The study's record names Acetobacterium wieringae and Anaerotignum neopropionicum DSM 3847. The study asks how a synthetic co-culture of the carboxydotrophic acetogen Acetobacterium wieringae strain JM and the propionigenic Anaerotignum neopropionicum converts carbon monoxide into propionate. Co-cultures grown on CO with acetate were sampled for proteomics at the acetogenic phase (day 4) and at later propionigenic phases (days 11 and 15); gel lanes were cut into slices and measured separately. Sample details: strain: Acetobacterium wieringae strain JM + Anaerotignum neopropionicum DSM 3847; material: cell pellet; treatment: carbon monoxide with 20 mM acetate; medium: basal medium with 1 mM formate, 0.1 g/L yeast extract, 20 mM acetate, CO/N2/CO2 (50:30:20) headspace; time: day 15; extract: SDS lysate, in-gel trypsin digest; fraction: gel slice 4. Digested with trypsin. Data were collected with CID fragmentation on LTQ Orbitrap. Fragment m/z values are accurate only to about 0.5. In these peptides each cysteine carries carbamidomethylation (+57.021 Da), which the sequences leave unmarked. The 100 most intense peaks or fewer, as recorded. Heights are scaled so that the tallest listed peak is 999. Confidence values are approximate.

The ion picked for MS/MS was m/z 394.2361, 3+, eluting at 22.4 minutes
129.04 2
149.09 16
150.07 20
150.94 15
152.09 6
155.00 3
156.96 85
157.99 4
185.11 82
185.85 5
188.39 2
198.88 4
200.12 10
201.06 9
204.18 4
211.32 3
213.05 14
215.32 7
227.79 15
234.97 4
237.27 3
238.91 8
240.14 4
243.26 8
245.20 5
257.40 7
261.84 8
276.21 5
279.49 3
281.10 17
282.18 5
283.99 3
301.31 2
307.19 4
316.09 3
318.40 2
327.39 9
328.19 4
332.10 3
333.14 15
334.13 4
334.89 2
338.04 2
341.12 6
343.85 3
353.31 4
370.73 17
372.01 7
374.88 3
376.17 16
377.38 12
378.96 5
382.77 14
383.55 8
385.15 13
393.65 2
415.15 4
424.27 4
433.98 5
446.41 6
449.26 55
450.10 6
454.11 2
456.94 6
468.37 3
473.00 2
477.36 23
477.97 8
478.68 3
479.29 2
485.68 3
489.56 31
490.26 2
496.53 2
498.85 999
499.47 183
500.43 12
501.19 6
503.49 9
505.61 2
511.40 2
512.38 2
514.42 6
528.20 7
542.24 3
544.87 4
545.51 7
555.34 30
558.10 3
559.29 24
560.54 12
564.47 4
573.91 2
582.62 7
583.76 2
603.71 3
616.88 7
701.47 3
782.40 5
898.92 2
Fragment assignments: {"449.26": "y8²⁺", "498.85": "y9²⁺ +V", "555.34": "y10²⁺ +L", "185.11": "b2 +AL", "156.96": "a2"}
ID: ALVDEAPKPLK (90%)
Mods: none
Mass error: +0.1 ppm
Matched intensity: 61%
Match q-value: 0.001
From protein: Large ribosomal subunit protein bL12 (rplL, A0A1F2PDB3)
Location: 92-102
Taxon: Acetobacterium wieringae
Observed mass: 1179.686 Da
Stretches of unproven order: D4-K11